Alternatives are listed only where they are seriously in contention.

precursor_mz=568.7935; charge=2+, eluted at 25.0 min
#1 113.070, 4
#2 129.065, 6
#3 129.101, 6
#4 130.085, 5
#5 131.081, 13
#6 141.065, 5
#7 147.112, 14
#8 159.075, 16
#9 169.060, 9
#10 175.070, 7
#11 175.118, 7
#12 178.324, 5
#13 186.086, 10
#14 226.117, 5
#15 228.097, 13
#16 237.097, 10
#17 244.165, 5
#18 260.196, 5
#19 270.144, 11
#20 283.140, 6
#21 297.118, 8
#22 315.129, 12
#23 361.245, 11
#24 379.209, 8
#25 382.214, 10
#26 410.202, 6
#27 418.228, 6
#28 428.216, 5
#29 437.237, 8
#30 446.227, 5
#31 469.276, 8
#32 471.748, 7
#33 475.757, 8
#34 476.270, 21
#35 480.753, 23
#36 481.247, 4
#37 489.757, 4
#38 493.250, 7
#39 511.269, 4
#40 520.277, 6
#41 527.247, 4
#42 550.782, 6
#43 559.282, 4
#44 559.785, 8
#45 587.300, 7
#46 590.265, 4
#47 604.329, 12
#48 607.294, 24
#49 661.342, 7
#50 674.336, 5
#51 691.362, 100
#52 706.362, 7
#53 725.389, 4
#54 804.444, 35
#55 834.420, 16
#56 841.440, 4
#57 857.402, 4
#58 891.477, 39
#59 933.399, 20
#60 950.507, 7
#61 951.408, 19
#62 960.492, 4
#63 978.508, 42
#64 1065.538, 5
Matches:
- ASSSLSQDTIK [very high]
Formula: C46H81N13O20 | Theoretical neutral mass: 1135.5721 Da | Intensity explained: 61% | Cleavages seen: 10 of 10 | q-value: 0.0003 | Cleavage: one end was not made by the enzyme | Residues whose order the peaks leave open: none
Interpreted peaks: 147.112 y(1), 260.196 y(2), 361.245 y(3), 476.270 y(4), 604.329 y(5), 691.362 y(6), 804.444 y(7), 891.477 y(8), 978.508 y(9), 489.757 y(9) 2+, 1065.538 y(10), 159.075 b(2), 446.227 b(5), 129.101 y(1)-H2O, 130.085 y(1)-NH3, 587.300 y(5)-NH3, 674.336 y(6)-NH3, 437.237 y(8)-H2O 2+, 960.492 y(9)-H2O, 480.753 y(9)-H2O 2+, 481.247 y(9)-NH3 2+, 141.065 b(2)-H2O, 228.097 b(3)-H2O, 315.129 b(4)-H2O, 428.216 b(5)-H2O, 131.081 a(2), 418.228 a(5), 559.785 precursor-H2O 2+, 175.070 internal SS

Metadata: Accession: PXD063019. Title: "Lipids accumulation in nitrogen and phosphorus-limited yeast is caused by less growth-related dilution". Species listed for the study: Yarrowia lipolytica and Rhodotorula toruloides. Recorded for this sample: strain: IFO0880; material: cells; method: label-free data-dependent acquisition, Orbitrap Fusion Lumos. For digestion, trypsin was used. MS/MS fragmentation: HCD.